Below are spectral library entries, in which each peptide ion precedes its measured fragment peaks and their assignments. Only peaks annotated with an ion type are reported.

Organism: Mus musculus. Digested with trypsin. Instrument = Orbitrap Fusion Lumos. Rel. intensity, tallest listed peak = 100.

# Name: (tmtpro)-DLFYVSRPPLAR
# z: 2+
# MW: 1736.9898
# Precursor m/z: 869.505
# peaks
112.09/12 immonium R-NH3
120.08/11 immonium F
136.08/12 immonium Y
158.09/9 y1-NH3+
175.12/68 y1+
261.16/9 LF internal
305.22/14 intact tag
379.24/10 PPLA internal
420.24/69 b1+
505.33/10 a2+
533.33/28 b2+
536.32/31 y5-NH3+
553.35/100 y5+
652.40/11 a3+
659.89/98 y11++
680.40/44 b3+
779.45/16 y7-NH3+
782.45/10 b11++
843.46/41 b4+
860.99/86 p-NH3++
878.52/14 y8-NH3+
942.53/20 b5+
1029.56/14 b6+
1041.59/17 y9-NH3+
1168.64/9 b7-NH3+
1185.66/16 b7+
1188.66/15 y10-NH3+
1301.75/35 y11-NH3+
1318.77/27 y11+
1535.89/18 a11+
1563.88/10 b11+
Certainty: 0.99

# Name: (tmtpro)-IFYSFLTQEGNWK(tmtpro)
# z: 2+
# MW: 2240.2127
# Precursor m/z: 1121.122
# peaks
120.08/15 immonium F
136.08/9 immonium Y
159.09/11 immonium W
305.22/66 intact tag
390.31/66 a1+
418.30/100 b1+
451.32/64 y1+
537.38/12 a2+
565.37/81 b2+
637.40/44 y2+
700.44/13 a3+
728.43/44 b3+
797.45/20 b4-H2O+
808.47/32 y4+
815.47/39 b4+
937.50/22 y5+
944.52/22 b5-H2O+
962.53/45 b5+
1047.62/14 a6+
1065.56/14 y6+
1075.63/30 b6+
1176.66/16 b7+
Certainty: 0.99

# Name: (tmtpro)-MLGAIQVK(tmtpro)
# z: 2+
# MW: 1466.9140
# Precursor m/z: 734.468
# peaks
101.07/4 immonium Q
242.15/7 IQ internal
305.22/45 intact tag
408.26/29 a1+
436.26/76 b1+
451.32/78 y1+
521.34/10 a2+
549.34/34 b2+
550.39/36 y2+
606.36/54 b3+
649.41/27 a4+
660.44/7 y3-H2O+
661.43/17 y3-NH3+
677.40/100 b4+
678.45/41 y3+
762.50/14 a5+
790.48/57 b5+
791.53/23 y4+
890.55/8 a6+
918.54/65 b6+
919.59/26 y6+
989.62/5 a7+
1017.62/20 b7+
1032.68/15 y7+
Certainty: 0.99